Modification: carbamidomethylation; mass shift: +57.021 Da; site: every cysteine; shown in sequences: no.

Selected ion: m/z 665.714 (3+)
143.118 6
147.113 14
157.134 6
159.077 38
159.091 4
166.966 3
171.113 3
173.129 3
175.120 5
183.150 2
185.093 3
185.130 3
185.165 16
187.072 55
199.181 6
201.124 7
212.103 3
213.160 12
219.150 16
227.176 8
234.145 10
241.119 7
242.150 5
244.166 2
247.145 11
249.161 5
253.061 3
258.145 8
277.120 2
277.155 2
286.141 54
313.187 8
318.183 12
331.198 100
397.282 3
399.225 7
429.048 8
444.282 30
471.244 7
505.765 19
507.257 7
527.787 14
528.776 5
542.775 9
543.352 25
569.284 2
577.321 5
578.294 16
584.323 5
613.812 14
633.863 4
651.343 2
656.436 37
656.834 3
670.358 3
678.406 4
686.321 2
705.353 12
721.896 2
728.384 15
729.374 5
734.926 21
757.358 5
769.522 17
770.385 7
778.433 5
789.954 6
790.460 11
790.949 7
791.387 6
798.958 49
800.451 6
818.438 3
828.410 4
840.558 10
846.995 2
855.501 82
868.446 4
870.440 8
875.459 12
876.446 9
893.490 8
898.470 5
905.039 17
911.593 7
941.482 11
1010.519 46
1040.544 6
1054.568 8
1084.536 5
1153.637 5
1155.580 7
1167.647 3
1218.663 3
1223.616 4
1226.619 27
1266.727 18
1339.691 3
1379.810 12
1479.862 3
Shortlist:
  DAVIQNTRDAAAILVLPSK, probability 0.99
Formula: C87H151N25O28
Monoisotopic mass: 1994.1160 Da
Matched intensity: 66%
Bond coverage: 15 of 18
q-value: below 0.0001
Organism: Mus musculus
Precursor neutral mass: 1994.120 Da
Order taken from the database: D1-A2, N6-R8
Labelled peaks:
143.118,int. AV-CO
147.113,y1
157.134,int. AI-CO
159.077,a2
171.113,int. AV
185.093,int. PS
185.130,int. AI
185.165,int. VI-CO
187.072,b2
199.181,int. IL-CO
213.160,int. VI
227.176,int. IL
234.145,y2
242.150,int. IQ
258.145,a3
286.141,b3
313.187,y3-H2O
331.198,y3
397.282,int. AILV
399.225,b4
444.282,y4
507.257,b9²⁺
542.775,b10²⁺
543.352,y5
569.284,b11-H2O²⁺
578.294,b11²⁺
613.812,b12²⁺
656.436,y6
670.358,b13²⁺
734.926,y14²⁺
769.522,y7
789.954,y15-H2O²⁺
790.460,y15-H2O²⁺+i
798.958,y15²⁺
840.558,y8
846.995,y16-NH3²⁺
855.501,y16²⁺
898.470,b8
905.039,y17²⁺
911.593,y9
1084.536,b10
1155.580,b11
1226.619,b12
1339.691,b13

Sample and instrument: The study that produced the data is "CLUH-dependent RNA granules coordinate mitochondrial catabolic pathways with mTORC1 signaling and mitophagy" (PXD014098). Sample organism: Mus musculus. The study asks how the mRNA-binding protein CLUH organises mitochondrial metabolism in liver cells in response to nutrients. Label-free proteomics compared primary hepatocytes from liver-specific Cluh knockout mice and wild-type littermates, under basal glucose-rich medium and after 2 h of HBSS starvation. The sample: material: primary hepatocytes; genotype: liver-specific Cluh knockout. The protein sample was treated with trypsin for digestion. Tandem mass spectra were obtained on Q Exactive by means of HCD fragmentation.